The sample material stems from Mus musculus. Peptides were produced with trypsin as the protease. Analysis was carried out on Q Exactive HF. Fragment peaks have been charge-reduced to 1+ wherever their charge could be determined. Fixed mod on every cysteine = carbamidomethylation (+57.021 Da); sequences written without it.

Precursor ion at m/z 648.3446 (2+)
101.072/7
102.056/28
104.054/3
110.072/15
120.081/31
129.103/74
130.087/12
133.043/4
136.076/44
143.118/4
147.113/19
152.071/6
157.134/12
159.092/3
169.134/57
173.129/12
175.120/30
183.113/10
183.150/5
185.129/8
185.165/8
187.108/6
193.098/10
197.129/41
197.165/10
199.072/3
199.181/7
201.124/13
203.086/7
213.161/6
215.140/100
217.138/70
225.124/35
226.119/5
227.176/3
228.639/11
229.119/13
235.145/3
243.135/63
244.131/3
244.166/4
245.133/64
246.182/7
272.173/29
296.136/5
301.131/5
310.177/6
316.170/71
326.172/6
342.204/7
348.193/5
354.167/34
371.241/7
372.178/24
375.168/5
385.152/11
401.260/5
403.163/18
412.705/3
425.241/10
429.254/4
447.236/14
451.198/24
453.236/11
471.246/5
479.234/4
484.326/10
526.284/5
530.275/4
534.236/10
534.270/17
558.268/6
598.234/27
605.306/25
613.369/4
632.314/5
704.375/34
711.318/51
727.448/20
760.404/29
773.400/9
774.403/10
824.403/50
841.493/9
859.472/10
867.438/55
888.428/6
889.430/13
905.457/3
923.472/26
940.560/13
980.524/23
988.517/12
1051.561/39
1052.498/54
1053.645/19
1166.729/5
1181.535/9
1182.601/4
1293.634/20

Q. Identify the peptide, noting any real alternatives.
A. LMALYVASHYK
Estimated probability: 0.99
Not ruled out: -

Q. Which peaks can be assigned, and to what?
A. 129.103 is y1-18, 316.170 is b3, 217.138 is a2, 245.133 is b2, 867.438 is y7, 136.076 is immonium Y, 1051.561 is y9, 704.375 is y6, 605.306 is y5, 980.524 is y8, 147.113 is y1, 534.270 is y4, 110.072 is immonium H, 447.236 is y3, 130.087 is y1-17, 310.177 is y2, 348.193 is internal-ALY, 296.136 is internal-ASH, 526.284 is y9^2, 401.260 is a4, 1182.601 is y10, 429.254 is b4, 479.234 is internal-MALY, 104.054 is immonium M

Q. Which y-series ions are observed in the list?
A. y1, y2, y3, y4, y5, y6, y7, y8, y9 and y10.

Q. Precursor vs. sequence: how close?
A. m/z (calc) = 648.3445; error = +0.2 ppm.

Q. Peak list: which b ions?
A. b2, b3 and b4.